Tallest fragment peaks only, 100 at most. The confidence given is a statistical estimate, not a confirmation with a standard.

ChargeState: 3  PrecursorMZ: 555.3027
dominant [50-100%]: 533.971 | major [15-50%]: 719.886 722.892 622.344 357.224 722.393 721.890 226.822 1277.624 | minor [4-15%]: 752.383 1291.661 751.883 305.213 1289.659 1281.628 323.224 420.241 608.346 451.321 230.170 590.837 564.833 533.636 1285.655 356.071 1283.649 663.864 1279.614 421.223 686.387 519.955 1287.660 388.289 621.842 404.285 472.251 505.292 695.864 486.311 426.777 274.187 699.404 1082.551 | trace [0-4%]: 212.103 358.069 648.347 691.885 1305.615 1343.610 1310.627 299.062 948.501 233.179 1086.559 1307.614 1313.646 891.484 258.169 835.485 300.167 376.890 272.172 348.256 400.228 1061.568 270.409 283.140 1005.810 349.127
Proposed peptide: [TMTpro]-DK[TMTpro]FEDM[Oxidation]VR
Est. probability: 0.90
Modifications: a TMTpro tag on the N-terminus, a TMTpro tag on K2 and oxidation on M6 | Molecular formula: C60[13C]14H120N14[15N]4O22S | Calculated monoisotopic mass: 1662.8896 Da | Precursor error: -2.0 ppm | Bonds covered: 5 of 7 | Source protein: Putative Zn-dependent protease (tldD, Q6MPA1) | Protein positions: 355-362 | Precursor neutral mass: 1662.886 Da | Residues the ladder does not order: F3-E4, V7-R8
Fragment assignments:
274.187,y2
305.213,cleaved tag
357.224,y3-64
420.241,b1
421.223,y3
426.777,b2^2+
472.251,y4-64
533.971,p-64^3+
564.833,b4^2+
622.344,b5^2+
695.864,b6^2+

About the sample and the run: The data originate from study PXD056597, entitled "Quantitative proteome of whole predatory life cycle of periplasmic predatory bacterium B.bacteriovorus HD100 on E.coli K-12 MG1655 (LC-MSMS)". Sample from Bdellovibrio bacteriovorus HD100. The sample: strain: HD100 and K-12 MG1655; material: cell pellet; genotype: wild type; medium: Ca/HEPES buffer. Enzyme: trypsin. Instrument = Orbitrap Fusion Lumos.